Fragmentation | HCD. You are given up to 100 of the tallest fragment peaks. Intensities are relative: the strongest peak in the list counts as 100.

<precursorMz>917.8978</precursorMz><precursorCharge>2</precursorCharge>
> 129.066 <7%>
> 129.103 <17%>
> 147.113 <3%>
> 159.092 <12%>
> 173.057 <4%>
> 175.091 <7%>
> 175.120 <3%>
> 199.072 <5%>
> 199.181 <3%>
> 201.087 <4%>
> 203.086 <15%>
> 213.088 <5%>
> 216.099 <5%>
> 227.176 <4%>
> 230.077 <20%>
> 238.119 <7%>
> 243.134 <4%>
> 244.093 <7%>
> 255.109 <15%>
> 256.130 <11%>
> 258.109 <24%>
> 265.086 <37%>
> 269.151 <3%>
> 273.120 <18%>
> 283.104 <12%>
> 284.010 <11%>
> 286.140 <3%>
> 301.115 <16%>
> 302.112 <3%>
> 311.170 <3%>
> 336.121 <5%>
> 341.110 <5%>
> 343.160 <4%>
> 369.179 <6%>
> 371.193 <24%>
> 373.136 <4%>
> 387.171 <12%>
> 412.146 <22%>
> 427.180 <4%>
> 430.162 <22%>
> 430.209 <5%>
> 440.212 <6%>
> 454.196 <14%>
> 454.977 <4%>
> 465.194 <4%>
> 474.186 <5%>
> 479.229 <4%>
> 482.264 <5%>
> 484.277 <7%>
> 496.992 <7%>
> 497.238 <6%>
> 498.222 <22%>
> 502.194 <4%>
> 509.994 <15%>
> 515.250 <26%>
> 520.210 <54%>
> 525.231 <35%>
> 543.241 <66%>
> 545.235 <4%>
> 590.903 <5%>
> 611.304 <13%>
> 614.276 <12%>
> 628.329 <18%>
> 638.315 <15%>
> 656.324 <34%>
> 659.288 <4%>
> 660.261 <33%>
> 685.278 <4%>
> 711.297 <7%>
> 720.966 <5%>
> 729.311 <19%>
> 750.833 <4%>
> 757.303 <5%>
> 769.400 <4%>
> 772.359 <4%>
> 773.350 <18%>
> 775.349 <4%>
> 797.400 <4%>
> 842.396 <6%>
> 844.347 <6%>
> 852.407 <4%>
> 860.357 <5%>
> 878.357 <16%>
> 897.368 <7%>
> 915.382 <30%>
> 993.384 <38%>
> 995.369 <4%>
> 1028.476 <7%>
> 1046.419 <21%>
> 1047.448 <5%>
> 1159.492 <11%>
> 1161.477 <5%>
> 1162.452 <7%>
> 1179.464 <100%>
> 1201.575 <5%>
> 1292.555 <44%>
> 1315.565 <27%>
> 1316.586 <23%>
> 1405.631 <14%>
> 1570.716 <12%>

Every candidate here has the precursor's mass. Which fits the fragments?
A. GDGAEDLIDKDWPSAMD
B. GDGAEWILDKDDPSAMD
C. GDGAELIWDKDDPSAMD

C

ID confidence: 99%
Fragment ions: 265.086 -> y2, 336.121 -> y3, 520.210 -> y5, 878.357 -> y8, 993.384 -> y9, 1179.464 -> y10, 1292.555 -> y11, 1405.631 -> y12, 173.057 -> b2, 230.077 -> b3, 301.115 -> b4, 430.162 -> b5, 543.241 -> b6, 656.324 -> b7, 842.396 -> b8, 1315.565 -> b12, 1570.716 -> b15, 502.194 -> y5-H2O, 860.357 -> y8-H2O, 1162.452 -> y10-NH3, 283.104 -> b4-H2O, 412.146 -> b5-H2O, 525.231 -> b6-H2O, 638.315 -> b7-H2O, 273.120 -> a4, 515.250 -> a6, 628.329 -> a7, 129.066 -> internal GA, 175.091 -> internal AM-CO, 199.181 -> internal LI-CO, 201.087 -> internal AE, 203.086 -> internal AM, 213.088 -> internal DP, 227.176 -> internal LI, 238.119 -> internal PSA-H2O, 243.134 -> internal EL, 244.093 -> internal DGA, 256.130 -> internal PSA, 258.109 -> internal GAE, 302.112 -> internal WD, 371.193 -> internal GAEL, 373.136 -> internal DGAE, 387.171 -> internal PSAM, 430.209 -> internal WDK, 474.186 -> internal DKDD, 545.235 -> internal WDKD, 159.092 -> Imm-W